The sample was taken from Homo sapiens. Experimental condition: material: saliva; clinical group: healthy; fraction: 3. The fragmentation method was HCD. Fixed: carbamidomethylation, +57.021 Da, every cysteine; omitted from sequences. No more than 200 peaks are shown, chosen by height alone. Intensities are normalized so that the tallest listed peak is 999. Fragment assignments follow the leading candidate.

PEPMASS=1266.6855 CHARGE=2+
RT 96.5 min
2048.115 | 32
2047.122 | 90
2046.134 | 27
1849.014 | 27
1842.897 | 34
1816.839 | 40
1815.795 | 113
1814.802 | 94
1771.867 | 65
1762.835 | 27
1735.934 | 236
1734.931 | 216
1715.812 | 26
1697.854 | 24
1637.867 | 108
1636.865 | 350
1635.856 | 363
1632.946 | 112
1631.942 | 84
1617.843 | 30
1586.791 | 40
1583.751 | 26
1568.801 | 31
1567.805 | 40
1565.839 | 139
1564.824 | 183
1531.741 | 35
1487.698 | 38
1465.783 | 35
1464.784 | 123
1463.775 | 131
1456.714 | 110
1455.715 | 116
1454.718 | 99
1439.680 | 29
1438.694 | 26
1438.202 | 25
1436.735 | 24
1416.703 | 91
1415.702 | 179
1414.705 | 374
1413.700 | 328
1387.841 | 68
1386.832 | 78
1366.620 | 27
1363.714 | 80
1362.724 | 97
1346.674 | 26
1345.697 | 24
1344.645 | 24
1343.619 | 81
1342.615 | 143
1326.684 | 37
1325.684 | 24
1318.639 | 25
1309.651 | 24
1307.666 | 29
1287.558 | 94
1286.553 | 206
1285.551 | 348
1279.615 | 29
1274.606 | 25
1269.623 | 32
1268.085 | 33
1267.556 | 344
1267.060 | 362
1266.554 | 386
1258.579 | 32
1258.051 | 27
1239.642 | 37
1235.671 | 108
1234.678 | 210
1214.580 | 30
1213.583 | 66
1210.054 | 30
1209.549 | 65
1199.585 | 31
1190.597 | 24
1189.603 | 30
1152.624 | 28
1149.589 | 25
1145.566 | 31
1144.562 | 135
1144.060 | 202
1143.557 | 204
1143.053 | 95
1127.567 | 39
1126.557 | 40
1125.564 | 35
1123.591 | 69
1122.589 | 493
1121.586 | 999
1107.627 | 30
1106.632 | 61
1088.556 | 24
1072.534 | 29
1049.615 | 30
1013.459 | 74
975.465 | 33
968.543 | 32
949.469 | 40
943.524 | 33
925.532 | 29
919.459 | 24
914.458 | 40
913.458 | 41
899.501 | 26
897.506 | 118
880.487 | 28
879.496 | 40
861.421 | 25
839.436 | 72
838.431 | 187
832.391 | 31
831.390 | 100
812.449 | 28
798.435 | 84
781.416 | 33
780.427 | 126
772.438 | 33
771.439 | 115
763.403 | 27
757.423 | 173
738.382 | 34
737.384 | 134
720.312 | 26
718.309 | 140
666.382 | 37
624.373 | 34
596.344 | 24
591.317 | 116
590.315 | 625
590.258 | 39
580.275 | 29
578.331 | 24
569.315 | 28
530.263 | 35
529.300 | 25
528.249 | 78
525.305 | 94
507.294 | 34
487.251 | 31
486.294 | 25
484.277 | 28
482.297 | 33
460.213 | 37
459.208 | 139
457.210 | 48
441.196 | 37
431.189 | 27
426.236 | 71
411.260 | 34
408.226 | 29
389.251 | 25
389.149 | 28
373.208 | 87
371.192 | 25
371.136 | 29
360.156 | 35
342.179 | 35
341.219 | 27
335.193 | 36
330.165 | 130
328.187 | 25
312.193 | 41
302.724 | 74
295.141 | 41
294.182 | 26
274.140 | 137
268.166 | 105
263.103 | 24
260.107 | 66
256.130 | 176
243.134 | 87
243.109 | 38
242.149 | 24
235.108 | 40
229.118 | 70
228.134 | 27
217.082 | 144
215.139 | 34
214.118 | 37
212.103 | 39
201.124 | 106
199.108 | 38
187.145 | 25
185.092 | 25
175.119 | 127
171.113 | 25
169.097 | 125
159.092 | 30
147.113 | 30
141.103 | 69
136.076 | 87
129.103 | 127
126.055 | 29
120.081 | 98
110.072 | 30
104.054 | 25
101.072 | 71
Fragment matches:
* 147.11 = y1 +K
* 335.19 = y3 +ST
* 590.32 = y6 +PSA
* 737.38 = y7 +F
* 838.43 = y8 +T
* 1121.59 = y11 +PSV
* 1234.68 = y12 +I
* 1362.72 = y13 +Q
* 1463.78 = y14 +T
* 1564.82 = y15 +T
* 1635.86 = y16 +A
* 1734.93 = y17 +V
* 274.14 = b3 +SSV
* 373.21 = b4 +V
* 487.25 = b5 +N
* 798.44 = b8 +PTL
* 897.51 = b9 +V
* 968.54 = b10 +A
* 129.10 = y1-H2O
* 1345.70 = y13-NH3
* 1617.84 = y16-H2O
* 256.13 = b3-H2O
* 780.43 = b8-H2O
* 781.42 = b8-NH3
* 879.50 = b9-H2O
* 880.49 = b9-NH3
* 1152.62 = b12-H2O
* 171.11 = internal VA
* 185.09 = internal PS
* 187.15 = internal TL-CO
* 199.11 = internal PT
* 201.12 = internal VT
* 212.10 = internal NP
* 214.12 = internal VN
* 215.14 = internal TL
* 242.15 = internal QI
* 294.18 = internal PTL-H2O
* 312.19 = internal PTL
* 411.26 = internal PTLV
* 426.24 = internal NPTL
* 482.30 = internal PTLVA
* 101.07 = immonium Q
* 120.08 = immonium F
* 591.32 = y6 13C
* 738.38 = y7 13C
* 839.44 = y8 13C
* 1122.59 = y11 13C
* 1123.59 = y11 13C2
* 1235.67 = y12 13C
* 1464.78 = y14 13C
* 1465.78 = y14 13C2
* 1565.84 = y15 13C
* 1636.87 = y16 13C
* 1637.87 = y16 13C2
* 1735.93 = y17 13C
Peptide: SSVVNPTLVATTQIPSVTFPSASTK [near certain]
Molecular formula: C112H186N28O38
Calculated monoisotopic mass: 2531.3483 Da
Precursor error: +3.2 ppm
Cleavages seen: 15 of 24
Observed mass: 2531.356 Da